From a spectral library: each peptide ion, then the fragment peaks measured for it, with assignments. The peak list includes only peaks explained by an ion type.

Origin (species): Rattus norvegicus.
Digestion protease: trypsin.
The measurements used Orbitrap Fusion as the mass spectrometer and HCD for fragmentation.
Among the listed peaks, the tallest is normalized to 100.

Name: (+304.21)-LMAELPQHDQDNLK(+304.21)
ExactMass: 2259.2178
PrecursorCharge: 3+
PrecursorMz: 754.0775
peak_mz: [305.21, 381.15, 390.30, 418.30, 451.32, 478.20, 549.34, 564.40, 587.31, 620.38, 678.45, 699.87, 749.42, 793.47, 862.50, 921.53, 1036.56, 1087.61, 1398.73]
rel_int: [41, 8, 14, 42, 100, 17, 19, 22, 11, 28, 24, 10, 85, 17, 55, 10, 16, 11, 10]
ion: ["cleaved tag", "int. QHD", "a1", "b1", "y1", "int. PQHD", "b2", "y2", "y7²⁺", "b3", "y3", "y9²⁺", "b4", "y4", "b5", "y5", "y6", "b7", "y9"]
Confidence: 99%

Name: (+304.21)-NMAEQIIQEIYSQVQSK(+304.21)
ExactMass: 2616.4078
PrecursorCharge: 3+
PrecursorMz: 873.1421
peak_mz: [136.08, 305.21, 371.19, 419.26, 451.32, 538.35, 550.30, 621.33, 649.38, 666.41, 750.38, 765.48, 878.44, 980.57, 991.52, 1104.60, 1143.63, 1232.66]
rel_int: [20, 31, 32, 11, 54, 58, 17, 33, 21, 47, 18, 22, 100, 11, 55, 29, 16, 11]
ion: ["imm(Y)", "cleaved tag", "int. EQI", "b1", "y1", "y2", "b2", "b3", "y3-NH3", "y3", "b4", "y4", "b5", "y6", "b6", "b7", "y7", "b8"]
Confidence: 99%

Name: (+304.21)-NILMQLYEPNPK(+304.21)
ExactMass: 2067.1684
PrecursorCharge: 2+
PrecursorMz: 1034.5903
peak_mz: [136.08, 212.10, 260.11, 305.21, 373.19, 391.26, 419.26, 451.32, 504.35, 532.34, 548.37, 617.43, 645.43, 662.42, 759.47, 776.47, 870.50, 876.53, 888.51, 904.52, 989.61, 1017.61, 1018.61, 1051.58, 1052.58, 1164.65, 1180.67, 1309.71]
rel_int: [4, 6, 2, 20, 4, 6, 48, 20, 12, 33, 100, 5, 42, 4, 38, 20, 5, 4, 3, 24, 3, 11, 13, 4, 4, 2, 4, 4]
ion: ["imm(Y)", "int. PN", "int. MQ", "cleaved tag", "int. LMQ", "a1", "b1", "y1", "a2", "b2", "y2", "a3", "b3", "y3", "y4", "b4", "y5-H2O", "a5", "y5", "b5", "a6", "b6", "b6+i", "y6", "y6+i", "y7", "b7", "b8"]
Confidence: 99%

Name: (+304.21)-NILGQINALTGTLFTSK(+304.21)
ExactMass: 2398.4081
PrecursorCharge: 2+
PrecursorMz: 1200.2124
peak_mz: [299.17, 305.21, 391.26, 419.26, 451.32, 504.35, 532.34, 538.35, 639.40, 645.42, 702.45, 786.47, 802.51, 830.51, 899.55, 943.59, 1000.60, 1057.63, 1128.67, 1158.67, 1456.83, 1457.83]
rel_int: [10, 43, 13, 100, 62, 44, 68, 30, 45, 63, 30, 42, 18, 61, 15, 21, 8, 44, 22, 17, 12, 13]
ion: ["int. LGQ", "cleaved tag", "a1", "b1", "y1", "a2", "b2", "y2", "y3", "b3", "b4", "y4", "a5", "b5", "y5", "b6", "y6", "b7", "b8", "y8", "y11", "y11+i"]
Confidence: 99%